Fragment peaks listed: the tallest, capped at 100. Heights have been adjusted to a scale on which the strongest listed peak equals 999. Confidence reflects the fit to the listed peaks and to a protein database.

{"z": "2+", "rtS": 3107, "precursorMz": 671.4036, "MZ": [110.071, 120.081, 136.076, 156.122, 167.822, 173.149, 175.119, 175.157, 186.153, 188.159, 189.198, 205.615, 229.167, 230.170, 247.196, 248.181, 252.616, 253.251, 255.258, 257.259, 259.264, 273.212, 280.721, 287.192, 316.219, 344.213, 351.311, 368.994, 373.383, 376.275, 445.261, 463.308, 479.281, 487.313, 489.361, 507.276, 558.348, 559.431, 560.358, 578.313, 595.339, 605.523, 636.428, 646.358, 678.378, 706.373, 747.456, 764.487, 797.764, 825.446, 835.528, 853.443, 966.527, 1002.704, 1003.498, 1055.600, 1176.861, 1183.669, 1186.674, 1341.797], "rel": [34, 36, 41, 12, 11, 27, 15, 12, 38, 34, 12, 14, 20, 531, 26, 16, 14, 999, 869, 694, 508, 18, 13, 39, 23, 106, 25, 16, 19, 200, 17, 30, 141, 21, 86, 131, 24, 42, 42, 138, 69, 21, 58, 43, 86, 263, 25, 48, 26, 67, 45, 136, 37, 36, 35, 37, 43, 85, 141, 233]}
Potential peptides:
* [TMT6plex]-GGYAQFLK[TMT6plex], 0.99
Modified residues: a TMT 6/10/11-plex tag on the N-terminus and a TMT 6/10/11-plex tag on K8
Molecular formula: C58[13C]8H102N12[15N]2O15
Mass error: +5.1 ppm
Cleavages seen: 7 of 7
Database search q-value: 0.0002
Protein match: Amidase domain-containing protein (KIW84_071938, A0A9D4VKD1)
Residues: 295-302
Protein's organism: Pisum sativum
Measured neutral mass: 1340.793 Da
Order taken from the database: none
Assigned peaks: {"120.08": "imm(F)", "136.08": "imm(Y)", "230.17": "tag ion", "287.19": "b1", "316.22": "a2", "344.21": "b2", "376.28": "y1", "479.28": "a3", "489.36": "y2", "507.28": "b3", "578.31": "b4", "636.43": "y3", "678.38": "a5", "706.37": "b5", "747.46": "y4-NH3", "764.49": "y4", "825.45": "a6", "835.53": "y5", "853.44": "b6", "966.53": "b7", "1055.60": "y7", "1341.80": "precursor"}

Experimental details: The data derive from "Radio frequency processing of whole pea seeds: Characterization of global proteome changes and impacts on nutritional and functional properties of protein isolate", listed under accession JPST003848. The sample analysed here came from Lathyrus oleraceus subsp. oleraceus. Conditions of this sample: material: seed protein isolate. For digestion, trypsin was used. Run on Q Exactive.